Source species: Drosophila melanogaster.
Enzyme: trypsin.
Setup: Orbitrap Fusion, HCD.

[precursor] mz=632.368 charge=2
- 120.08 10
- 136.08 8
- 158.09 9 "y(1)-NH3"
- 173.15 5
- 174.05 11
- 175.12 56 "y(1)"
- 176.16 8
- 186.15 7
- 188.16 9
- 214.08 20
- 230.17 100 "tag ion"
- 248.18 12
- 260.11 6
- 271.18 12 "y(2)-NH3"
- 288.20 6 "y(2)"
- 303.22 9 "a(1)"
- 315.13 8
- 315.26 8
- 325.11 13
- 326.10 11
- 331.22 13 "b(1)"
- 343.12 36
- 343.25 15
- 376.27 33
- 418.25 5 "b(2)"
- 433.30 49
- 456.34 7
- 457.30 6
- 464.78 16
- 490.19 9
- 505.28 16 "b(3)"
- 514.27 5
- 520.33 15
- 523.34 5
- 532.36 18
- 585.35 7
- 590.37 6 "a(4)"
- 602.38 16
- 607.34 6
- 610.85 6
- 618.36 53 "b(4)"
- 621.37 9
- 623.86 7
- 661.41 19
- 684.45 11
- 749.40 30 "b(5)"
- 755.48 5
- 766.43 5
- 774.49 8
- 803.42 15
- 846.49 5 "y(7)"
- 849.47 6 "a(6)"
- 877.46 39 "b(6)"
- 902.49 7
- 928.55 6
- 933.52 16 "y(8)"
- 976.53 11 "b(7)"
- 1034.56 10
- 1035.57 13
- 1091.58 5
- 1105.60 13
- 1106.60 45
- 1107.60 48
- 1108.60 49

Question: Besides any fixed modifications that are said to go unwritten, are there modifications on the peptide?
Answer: Yes, a TMT 6/10/11-plex tag on the N-terminus.

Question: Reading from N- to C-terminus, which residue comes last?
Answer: Arginine, i.e. R.

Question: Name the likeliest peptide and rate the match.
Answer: (tmt)-TSSLMQVLR
Certainty: firm, 99%

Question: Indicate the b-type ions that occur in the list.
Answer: b1, b2, b3, b4, b5, b6 and b7.

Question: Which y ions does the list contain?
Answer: y1, y2, y7 and y8.